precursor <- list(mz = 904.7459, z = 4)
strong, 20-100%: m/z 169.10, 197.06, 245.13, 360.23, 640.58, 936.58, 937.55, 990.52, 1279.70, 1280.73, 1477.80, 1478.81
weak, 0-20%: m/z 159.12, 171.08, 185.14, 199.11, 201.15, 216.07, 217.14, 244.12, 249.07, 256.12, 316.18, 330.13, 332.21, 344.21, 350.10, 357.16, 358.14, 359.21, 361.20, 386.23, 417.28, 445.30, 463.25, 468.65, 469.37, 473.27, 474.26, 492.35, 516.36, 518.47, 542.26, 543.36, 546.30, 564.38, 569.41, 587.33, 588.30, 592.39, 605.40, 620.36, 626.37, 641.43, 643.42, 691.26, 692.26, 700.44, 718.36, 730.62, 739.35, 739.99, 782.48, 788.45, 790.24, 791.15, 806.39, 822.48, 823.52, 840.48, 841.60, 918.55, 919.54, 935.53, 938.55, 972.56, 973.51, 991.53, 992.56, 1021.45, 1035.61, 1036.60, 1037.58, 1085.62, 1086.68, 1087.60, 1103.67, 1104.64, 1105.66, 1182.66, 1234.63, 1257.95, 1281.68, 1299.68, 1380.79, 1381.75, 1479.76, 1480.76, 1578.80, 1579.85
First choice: LAATTFISQGIPVYLFSDITPTPFVPFTVSHLK(+8)
Est. probability: 0.99
Modified residues: a heavy SILAC label on K33 | Calculated monoisotopic mass: 3614.9520 Da | Backbone bonds with an ion: 16 of 32 | Source protein: Phosphopentomutase (PGM2, Q96G03) | Species: Homo sapiens | Observed mass: 3614.954 Da | Order not fixed by the main ion series: L1-A2, T5-F6, S8-G10, P12-V13, Y14-I19, P26-V29, S30-K33
What each peak is: 185.14 (b2+) | 256.12 (b3+) | 357.16 (b4+) | 492.35 (y4+) | 518.47 (y9++) | 587.33 (b6-H2O+) | 588.30 (b6-H2O+ isotope) | 605.40 (b6+) | 640.58 (y11++) | 700.44 (b7-H2O+) | 718.36 (b7+) | 739.35 (y13++) | 822.48 (y7-NH3+) | 823.52 (y7-NH3+ isotope) | 918.55 (y8-H2O+) | 919.54 (y8-NH3+) | 936.58 (y8+) | 937.55 (y8+ isotope) | 972.56 (b10-H2O+) | 990.52 (b10+) | 991.53 (b10+ isotope) | 1035.61 (y9+) | 1085.62 (b11-H2O+) | 1086.68 (b11-H2O+ isotope) | 1103.67 (b11+) | 1104.64 (b11+ isotope) | 1182.66 (y10+) | 1279.70 (y11+) | 1280.73 (y11+ isotope) | 1299.68 (b13+) | 1380.79 (y12+) | 1381.75 (y12+ isotope) | 1477.80 (y13+) | 1478.81 (y13+ isotope) | 1578.80 (y14+)

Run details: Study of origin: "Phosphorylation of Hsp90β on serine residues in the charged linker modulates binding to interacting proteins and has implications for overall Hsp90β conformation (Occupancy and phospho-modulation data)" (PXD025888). Sample organism: Homo sapiens. MS used: Orbitrap Fusion. The fragment scans are low resolution (about ±0.5 m/z).